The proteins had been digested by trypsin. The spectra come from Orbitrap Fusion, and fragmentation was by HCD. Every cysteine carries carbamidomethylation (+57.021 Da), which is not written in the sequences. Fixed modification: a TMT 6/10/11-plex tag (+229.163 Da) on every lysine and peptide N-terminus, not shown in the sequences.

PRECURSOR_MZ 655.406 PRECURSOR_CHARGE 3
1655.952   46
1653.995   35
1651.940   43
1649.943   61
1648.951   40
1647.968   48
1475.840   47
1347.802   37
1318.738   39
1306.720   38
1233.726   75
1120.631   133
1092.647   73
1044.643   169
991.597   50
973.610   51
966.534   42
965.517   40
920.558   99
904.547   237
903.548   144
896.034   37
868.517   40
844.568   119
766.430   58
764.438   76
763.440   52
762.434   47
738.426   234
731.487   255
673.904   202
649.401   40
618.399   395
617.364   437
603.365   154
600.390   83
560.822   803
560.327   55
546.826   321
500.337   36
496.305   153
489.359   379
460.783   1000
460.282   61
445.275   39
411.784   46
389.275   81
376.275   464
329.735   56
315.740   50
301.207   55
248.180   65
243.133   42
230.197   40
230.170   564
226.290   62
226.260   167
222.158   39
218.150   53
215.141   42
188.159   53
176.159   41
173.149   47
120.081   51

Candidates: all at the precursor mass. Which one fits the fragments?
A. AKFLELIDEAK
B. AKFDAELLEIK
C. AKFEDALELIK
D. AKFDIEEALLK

Chosen: B (AKFDAELLEIK).

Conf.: 99%
Peak annotations:
120.081  imm(F)
230.170  intact tag
243.133  internal EL
301.207  b1
329.735  b2(2+)
376.275  y1
460.783  b4(2+)
489.359  y2
496.305  b5(2+)
560.822  b6(2+)
600.390  y3-18
617.364  b7(2+)
618.399  y3
649.401  parent-18(3+)
673.904  b8(2+)
731.487  y4
738.426  b9(2+)
844.568  y5
920.558  b4
973.610  y6
991.597  b5
1044.643  y7
1092.647  a6
1120.631  b6
1233.726  b7
1475.840  b9